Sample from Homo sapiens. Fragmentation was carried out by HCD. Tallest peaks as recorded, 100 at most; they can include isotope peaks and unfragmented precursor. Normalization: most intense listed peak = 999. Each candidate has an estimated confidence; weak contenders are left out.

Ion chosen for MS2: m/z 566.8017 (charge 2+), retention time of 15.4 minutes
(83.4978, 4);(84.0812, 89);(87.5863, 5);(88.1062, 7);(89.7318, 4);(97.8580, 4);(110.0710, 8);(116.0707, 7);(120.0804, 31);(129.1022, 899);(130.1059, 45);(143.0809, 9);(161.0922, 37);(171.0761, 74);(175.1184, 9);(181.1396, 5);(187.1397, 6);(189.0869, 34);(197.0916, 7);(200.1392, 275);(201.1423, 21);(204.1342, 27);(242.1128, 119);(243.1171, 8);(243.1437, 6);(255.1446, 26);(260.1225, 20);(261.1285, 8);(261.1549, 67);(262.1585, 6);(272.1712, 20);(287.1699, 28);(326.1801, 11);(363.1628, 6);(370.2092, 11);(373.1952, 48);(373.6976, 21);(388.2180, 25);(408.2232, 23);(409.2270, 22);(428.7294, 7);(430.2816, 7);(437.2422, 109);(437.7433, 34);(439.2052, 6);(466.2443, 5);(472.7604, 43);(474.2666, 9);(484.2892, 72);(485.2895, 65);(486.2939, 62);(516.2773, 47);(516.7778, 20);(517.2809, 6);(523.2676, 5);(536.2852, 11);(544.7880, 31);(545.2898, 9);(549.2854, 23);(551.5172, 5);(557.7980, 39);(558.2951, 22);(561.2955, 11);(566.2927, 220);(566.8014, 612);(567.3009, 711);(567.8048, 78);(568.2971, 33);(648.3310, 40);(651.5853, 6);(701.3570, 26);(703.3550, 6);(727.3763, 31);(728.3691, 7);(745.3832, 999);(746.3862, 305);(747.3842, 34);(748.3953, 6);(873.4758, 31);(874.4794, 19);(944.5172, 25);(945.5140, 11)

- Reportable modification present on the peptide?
  No reportable modification.

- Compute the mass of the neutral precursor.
  Taking the proton mass 1.00728 off the m/z and then multiplying by 2 gives 1131.589 Da.

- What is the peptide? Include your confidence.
  TSAKPSSTTPR, probability 99%

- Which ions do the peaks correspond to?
    84.0812 imm K-NH3
  161.0922 a2+
  171.0761 b2-H2O+
  175.1184 y1+
  189.0869 b2+
  200.1392 internal AK
  201.1423 internal AK isotope
  242.1128 b3-H2O+
  243.1171 b3-H2O+ isotope
  255.1446 y2-NH3+
  260.1225 b3+
  261.1285 b3+ isotope
  272.1712 y2+
  287.1699 internal SAK
  370.2092 b4-H2O+
  373.1952 y7++
  373.6976 y7++ isotope
  388.2180 b4+
  428.7294 y8-NH3++
  437.2422 y8++
  437.7433 y8++ isotope
  472.7604 y9++
  474.2666 y4+
  516.2773 y10++
  516.7778 y10++ isotope
  517.2809 y10++ 2nd isotope
  557.7980 precursor-H2O++
  558.2951 precursor-H2O++ isotope
  561.2955 y5+
  566.8014 precursor++
  567.3009 precursor++ isotope
  567.8048 precursor++ 2nd isotope
  648.3310 y6+
  727.3763 y7-H2O+
  745.3832 y7+
  746.3862 y7+ isotope
  747.3842 y7+ 2nd isotope
  873.4758 y8+
  874.4794 y8+ isotope
  944.5172 y9+
  945.5140 y9+ isotope

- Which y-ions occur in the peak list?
  y1, y2, y4, y5, y6, y7, y8, y9 and y10.

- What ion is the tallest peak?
  Peak at m/z 745.3832, assigned y7+: the last 7 residues (PSSTTPR), charge 1+.

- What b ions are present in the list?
  b2, b3 and b4.